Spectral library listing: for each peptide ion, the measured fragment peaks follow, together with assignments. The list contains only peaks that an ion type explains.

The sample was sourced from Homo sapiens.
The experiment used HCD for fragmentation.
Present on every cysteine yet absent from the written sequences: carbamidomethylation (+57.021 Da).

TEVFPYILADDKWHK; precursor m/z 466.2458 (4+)
-----
120.082:16% immonium F
129.103:19% y1-18
130.087:7% y1-17
136.077:100% immonium Y
147.114:13% y1
157.135:15% LA-28 internal
185.130:10% LA internal
199.182:32% IL-28 internal
203.104:16% a2
227.177:15% IL internal
231.099:42% b2
233.130:14% PY-28 internal
245.130:6% FP internal
249.161:12% YI-28 internal
261.126:14% PY internal
266.163:12% y2-18
277.156:5% YI internal
284.174:15% y2
300.157:5% LAD internal
312.157:7% b3-18
324.149:10% WH internal
330.168:47% b3
348.185:7% y5-18^2
357.192:14% y5^2
374.211:5% PYI internal
405.702:5% y6-18^2
414.706:11% y6^2
441.219:14% y7-18^2
449.243:11% a4
450.225:41% y7^2
452.243:5% y3-18
459.225:7% b4-18
470.255:14% y3
477.238:27% b4
497.762:25% y8-18^2
506.768:67% y8^2
546.297:11% a5
554.303:6% y9-18^2
556.280:11% b5-18
563.310:30% y9^2
574.291:30% b5
598.351:10% y4
644.842:9% y10^2
693.366:8% y11^2
709.360:6% a6
713.380:12% y5
737.355:14% b6
810.393:5% y6-18
828.406:22% y6
881.433:6% y7-18
899.443:44% y7
1012.527:12% y8
-----
How sure: confident, 99%

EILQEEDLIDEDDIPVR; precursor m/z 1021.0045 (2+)
-----
101.071:9% immonium Q
175.119:24% y1
197.129:9% PV internal
215.139:84% a2
225.124:17% b2-18
242.150:42% LQ internal
243.134:55% b2
258.108:19% QE internal
310.214:9% IPV internal
338.208:15% b3-18
354.213:11% y3-17
356.218:9% b3
358.161:9% EDL internal
371.192:14% LQE internal
371.240:100% y3
484.324:87% y4
500.233:8% LQEE internal
502.176:8% QEED internal
599.351:41% y5
714.378:19% y6
843.422:45% y7
958.446:82% y8
1071.531:45% y9
1184.615:41% y10
1299.637:28% y11
1428.679:30% y12
1557.723:20% y13
-----
How sure: confident, 99%

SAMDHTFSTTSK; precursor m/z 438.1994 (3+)
-----
110.072:9% immonium H
120.081:3% immonium F
129.102:8% y1-18
130.086:5% y1-17
131.082:100% a2
147.113:6% y1
159.076:42% b2
216.134:4% y2-18
234.144:10% y2
239.114:4% HT internal
247.075:3% MD internal
253.093:8% DH internal
335.193:7% y3
384.134:9% MDH internal
436.241:4% y4
445.722:5% y8-18^2
454.726:6% y8^2
485.182:6% MDHT internal
512.240:3% y9^2
523.272:18% y5
542.205:2% b5
568.755:7% y10-18^2
577.760:13% y10^2
604.271:3% y11-18^2
613.279:5% y11^2
670.339:21% y6
753.383:3% y7-18
771.388:24% y7
908.446:4% y8
1005.470:1% y9-18
1023.469:3% y9
-----
How sure: confident, 99%